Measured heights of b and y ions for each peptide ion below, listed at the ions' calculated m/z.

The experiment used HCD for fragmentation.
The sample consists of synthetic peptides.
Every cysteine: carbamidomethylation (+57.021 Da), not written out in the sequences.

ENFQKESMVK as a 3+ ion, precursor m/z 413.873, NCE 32
147.11 100 y1
244.09 4 b2
246.18 46 y2
361.20 16 y6 2+
377.22 14 y3
464.25 39 y4
498.76 15 y8 2+
593.30 32 y5
721.39 18 y6
849.45 3 y7

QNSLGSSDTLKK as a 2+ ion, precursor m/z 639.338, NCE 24
147.11 14 y1
243.11 28 b2
275.21 16 y2
330.14 12 b3
418.23 4 y8 2+
443.22 8 b4
474.77 7 y9 2+
489.34 16 y4
518.29 9 y10 2+
566.29 3 b11 2+
575.31 10 y11 2+
604.37 3 y5
691.40 15 y6
778.43 21 y7
789.34 3 b8
835.45 100 y8
948.54 26 y9
1035.57 44 y10
1149.61 3 y11

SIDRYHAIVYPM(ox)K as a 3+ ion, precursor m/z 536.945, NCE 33
147.11 48 y1
201.12 23 b2
294.15 9 y2
386.69 82 b6 2+
391.20 68 y3
422.21 100 b7 2+
472.25 7 b4
478.75 39 b8 2+
528.29 60 b9 2+
554.26 31 y4
609.82 27 b10 2+
635.31 20 b5
647.34 7 y10 2+
653.33 28 y5
658.34 7 b11 2+
704.86 16 y11 2+
766.42 8 y6
772.37 15 b6
837.45 10 y7
843.41 15 b7

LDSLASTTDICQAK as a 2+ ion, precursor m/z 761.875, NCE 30
147.11 15 y1
218.15 6 y2
229.12 47 b2
316.15 80 b3
346.21 9 y3
429.23 8 b4
500.27 8 b5
506.24 34 y4
512.24 2 y9 2+
619.32 19 y5
734.35 22 y6
835.40 36 y7
936.45 42 y8
1023.48 100 y9
1094.51 83 y10
1207.60 10 y11
1294.63 7 y12

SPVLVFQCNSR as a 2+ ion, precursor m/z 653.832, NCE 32
175.12 4 y1
185.09 28 b2
262.15 2 y2
284.16 53 b3
376.19 4 y3
397.24 33 b4
406.18 1 y6 2+
455.71 1 y7 2+
496.31 10 b5
536.22 11 y4
610.32 3 y10 2+
643.38 1 b6
664.28 23 y5
811.35 100 y6
910.42 90 y7
1023.50 70 y8
1122.57 23 y9
1132.55 1 b10

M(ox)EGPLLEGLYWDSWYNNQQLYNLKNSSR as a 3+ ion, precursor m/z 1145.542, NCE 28
175.12 24 y1
262.15 16 y2
277.09 77 b2
334.11 59 b3
349.18 38 y3
463.23 100 y4
491.26 12 y8 2+
544.24 30 b5
547.80 7 y9 2+
591.32 56 y5
611.83 7 y10 2+
657.33 22 b6
704.40 41 y6
732.88 9 y12 2+
786.37 19 b7
789.90 16 y13 2+
818.45 73 y7
871.43 21 y14 2+
956.48 17 b9
964.47 17 y15 2+
981.51 73 y8
1007.99 34 y16 2+
1065.50 20 y17 2+
1094.60 54 y9
1119.54 7 b10
1222.65 38 y10
1240.07 31 y19 2+
1296.62 11 y20 2+
1325.13 39 y21 2+
1350.71 17 y11
1389.65 36 y22 2+
1446.19 17 y23 2+
1464.76 15 y12
1543.72 7 b25 2+
1551.26 13 y25 2+
1578.80 31 y13
1579.77 37 y26 2+
1741.86 12 y14
1927.94 8 y15

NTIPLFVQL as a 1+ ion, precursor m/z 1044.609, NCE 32
216.10 27 b2
260.16 26 y2
329.18 23 b3
359.23 11 y3
426.23 12 b4
506.30 10 y4
539.32 7 b5
686.39 7 b6
716.43 100 y6
785.46 6 b7
829.52 6 y7

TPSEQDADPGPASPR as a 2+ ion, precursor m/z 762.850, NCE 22
199.11 4 b2
272.17 8 y2
359.20 9 y3
415.18 6 b4
527.29 4 y5
543.24 6 b5
584.32 3 y6
658.27 11 b6
663.80 8 y13 2+
681.37 100 y7
712.33 11 y14 2+
729.30 6 b7
796.39 11 y8
844.33 80 b8
867.43 6 y9
982.46 8 y10
1110.52 9 y11
1166.50 5 b12
1326.59 4 y13